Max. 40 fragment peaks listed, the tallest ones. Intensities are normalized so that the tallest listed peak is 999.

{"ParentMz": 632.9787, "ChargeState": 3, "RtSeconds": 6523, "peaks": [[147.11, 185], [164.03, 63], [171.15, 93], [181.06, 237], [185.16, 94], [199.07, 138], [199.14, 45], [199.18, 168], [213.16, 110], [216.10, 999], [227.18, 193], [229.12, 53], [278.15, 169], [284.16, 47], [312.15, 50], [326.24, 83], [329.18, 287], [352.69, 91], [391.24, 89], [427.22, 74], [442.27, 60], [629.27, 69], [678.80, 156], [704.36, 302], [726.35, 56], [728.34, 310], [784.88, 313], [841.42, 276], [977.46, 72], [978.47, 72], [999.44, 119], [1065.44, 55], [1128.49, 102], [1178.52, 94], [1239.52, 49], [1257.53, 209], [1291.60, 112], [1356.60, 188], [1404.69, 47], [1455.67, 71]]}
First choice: SQLIVVEEGSEPSELMK and a sodium ion in place of a proton (+21.982 Da), position not fixed by the fragments
Posterior probability: 0.90
Alternative assignments: -
Species: Mus musculus
Precursor neutral mass: 1895.914 Da
Explained peaks: 147.11 y1; 278.15 y2; 391.24 y3; 704.36 y6; 352.69 y6^2+; 977.46 y9; 1128.49 y10; 1257.53 y11; 629.27 y11^2+; 1356.60 y12; 678.80 y12^2+; 1455.67 y13; 728.34 y13^2+; 784.88 y14^2+; 841.42 y15^2+; 216.10 b2; 329.18 b3; 442.27 b4; 1239.52 y11-18; 199.07 b2-17; 312.15 b3-17; 171.15 int. VV-28; 185.16 int. IV-28; 199.14 int. VV; 199.18 int. LI-28; 213.16 int. IV; 227.18 int. LI; 229.12 int. VE; 326.24 int. LIV; 427.22 int. PSEL; 978.47 y9 isotope

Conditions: The analysed material came from Mus musculus. The sample: strain: Pkd1 flox/flox; Pax8rtTA; TetOCre; material: primary kidney cell culture; extract: anti-Anks3 immunoprecipitate, 75 kDa gel band. The enzyme used for digestion was trypsin. Spectrometer: Q Exactive Plus.